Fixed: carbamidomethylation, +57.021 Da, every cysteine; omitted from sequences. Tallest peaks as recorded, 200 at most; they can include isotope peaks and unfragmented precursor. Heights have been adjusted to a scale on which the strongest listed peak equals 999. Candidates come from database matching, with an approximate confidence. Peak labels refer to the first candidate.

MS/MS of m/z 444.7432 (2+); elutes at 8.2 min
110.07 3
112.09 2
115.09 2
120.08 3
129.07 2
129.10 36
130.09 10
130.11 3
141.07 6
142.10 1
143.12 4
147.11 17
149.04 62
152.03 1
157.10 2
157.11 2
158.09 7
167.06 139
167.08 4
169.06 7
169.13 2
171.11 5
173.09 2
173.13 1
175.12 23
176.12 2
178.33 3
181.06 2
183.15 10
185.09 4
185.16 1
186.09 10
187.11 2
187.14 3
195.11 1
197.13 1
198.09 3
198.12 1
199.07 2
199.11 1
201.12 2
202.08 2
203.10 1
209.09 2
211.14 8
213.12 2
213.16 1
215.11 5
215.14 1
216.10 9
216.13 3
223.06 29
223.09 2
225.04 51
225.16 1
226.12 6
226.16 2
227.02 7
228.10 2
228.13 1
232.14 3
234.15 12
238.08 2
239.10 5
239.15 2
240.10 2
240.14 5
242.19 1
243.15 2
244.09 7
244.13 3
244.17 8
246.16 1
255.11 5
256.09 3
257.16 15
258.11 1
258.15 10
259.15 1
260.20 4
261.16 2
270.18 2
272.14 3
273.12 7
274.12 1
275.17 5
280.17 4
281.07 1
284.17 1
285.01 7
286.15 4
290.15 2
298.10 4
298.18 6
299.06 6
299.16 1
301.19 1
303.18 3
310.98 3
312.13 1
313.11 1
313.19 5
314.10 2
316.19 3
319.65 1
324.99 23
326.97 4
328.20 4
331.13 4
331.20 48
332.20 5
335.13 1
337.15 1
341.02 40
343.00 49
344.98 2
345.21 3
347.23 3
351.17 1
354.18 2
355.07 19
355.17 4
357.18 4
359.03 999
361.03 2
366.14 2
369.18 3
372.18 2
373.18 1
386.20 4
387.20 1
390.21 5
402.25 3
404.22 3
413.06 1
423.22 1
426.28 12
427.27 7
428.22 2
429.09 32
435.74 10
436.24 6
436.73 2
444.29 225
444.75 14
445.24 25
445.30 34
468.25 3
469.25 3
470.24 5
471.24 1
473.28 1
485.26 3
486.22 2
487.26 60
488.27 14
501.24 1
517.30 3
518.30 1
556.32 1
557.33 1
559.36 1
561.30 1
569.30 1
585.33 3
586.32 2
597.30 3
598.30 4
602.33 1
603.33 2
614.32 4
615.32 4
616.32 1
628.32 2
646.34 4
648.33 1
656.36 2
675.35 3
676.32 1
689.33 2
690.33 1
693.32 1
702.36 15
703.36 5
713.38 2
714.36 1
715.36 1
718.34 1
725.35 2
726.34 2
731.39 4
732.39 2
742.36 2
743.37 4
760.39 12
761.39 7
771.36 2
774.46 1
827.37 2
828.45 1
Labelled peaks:
mz,ion
147.11,y_1
275.17,y_2
404.22,y_3
517.30,y_4
646.34,y_5
760.39,y_6
243.15,b_2
372.18,b_3
485.26,b_4
614.32,b_5
742.36,b_6
129.10,y_1-H2O
130.09,y_1-NH3
257.16,y_2-H2O
258.15,y_2-NH3
386.20,y_3-H2O
743.37,y_6-NH3
226.12,b_2-NH3
354.18,b_3-H2O
355.17,b_3-NH3
468.25,b_4-NH3
597.30,b_5-NH3
725.35,b_6-NH3
586.32,a_5
435.74,parent-H2O++
130.11,y_1-H2O isotope
259.15,y_2-NH3 isotope
436.24,parent-H2O++ isotope
436.73,parent-H2O++ 2nd isotope
518.30,y_4 isotope
761.39,y_6 isotope
Top candidate: KNELEQK (0.75); else KQVEQEK (0.10)
Another sequence also explains some of the peaks.
Precursor neutral mass: 887.472 Da
Another precursor seems to contribute: ANSQPSAGR/2 at m/z 444.22, with y_1 175.12, b_2 186.09, y_2 232.14, b_3 273.12, y_3 303.18, y_4 390.21, y_5 487.26, y_6 615.32, y_7 702.36

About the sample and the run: organism=Homo sapiens. The sample: strain: HEK293T; material: cells; genotype: control vector; treatment: control (empty vector); extract: anti-Flag immunoprecipitation. Protease for the digest: trypsin. Precursors were fragmented using HCD; instrument: Orbitrap Fusion Lumos.